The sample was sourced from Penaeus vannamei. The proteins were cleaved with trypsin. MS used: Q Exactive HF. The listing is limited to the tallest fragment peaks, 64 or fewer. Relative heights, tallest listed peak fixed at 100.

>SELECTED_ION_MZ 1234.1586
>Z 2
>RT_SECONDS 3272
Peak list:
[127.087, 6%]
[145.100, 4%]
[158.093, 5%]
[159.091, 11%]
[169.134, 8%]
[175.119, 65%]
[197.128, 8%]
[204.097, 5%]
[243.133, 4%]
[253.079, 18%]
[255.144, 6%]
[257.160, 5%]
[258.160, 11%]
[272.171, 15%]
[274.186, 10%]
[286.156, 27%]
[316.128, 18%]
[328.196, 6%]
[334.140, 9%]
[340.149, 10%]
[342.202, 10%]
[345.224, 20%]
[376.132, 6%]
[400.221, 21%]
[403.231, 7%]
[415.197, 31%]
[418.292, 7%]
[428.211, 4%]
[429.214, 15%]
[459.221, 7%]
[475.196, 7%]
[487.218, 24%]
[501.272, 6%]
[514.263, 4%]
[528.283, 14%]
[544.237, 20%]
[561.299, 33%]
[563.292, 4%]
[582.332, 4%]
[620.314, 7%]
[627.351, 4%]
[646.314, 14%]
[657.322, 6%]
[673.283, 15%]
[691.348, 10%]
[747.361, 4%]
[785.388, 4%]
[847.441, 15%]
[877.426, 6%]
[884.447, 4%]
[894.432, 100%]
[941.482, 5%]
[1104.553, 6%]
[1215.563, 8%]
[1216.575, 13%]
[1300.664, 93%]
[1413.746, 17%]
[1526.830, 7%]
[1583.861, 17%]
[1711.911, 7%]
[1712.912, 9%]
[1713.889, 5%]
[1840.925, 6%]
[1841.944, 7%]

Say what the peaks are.
ion	m/z
y12	1300.66
y1	175.12
b3	415.20
b2	286.16
WE internal	316.13
y13	1413.75
y15	1583.86
WEL internal	429.21
y8	847.44
y2	272.17
b4	528.28
a2	258.16
immonium W	159.09
ELV internal	342.20
y6	691.35
y17 isotope	1712.91
PV internal	197.13
PV-CO internal	169.13
y17	1711.91
y5	620.31
y14	1526.83
y2-NH3	255.14
y10	1104.55
y1-NH3	158.09
b9	941.48
y4	563.29
b8	884.45
EL internal	243.13
b5	627.35

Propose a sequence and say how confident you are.
VWELVEGAGLIPVQEGVAGYQPR
Conf.: 0.99

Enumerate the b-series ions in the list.
b2, b3, b4, b5, b8 and b9.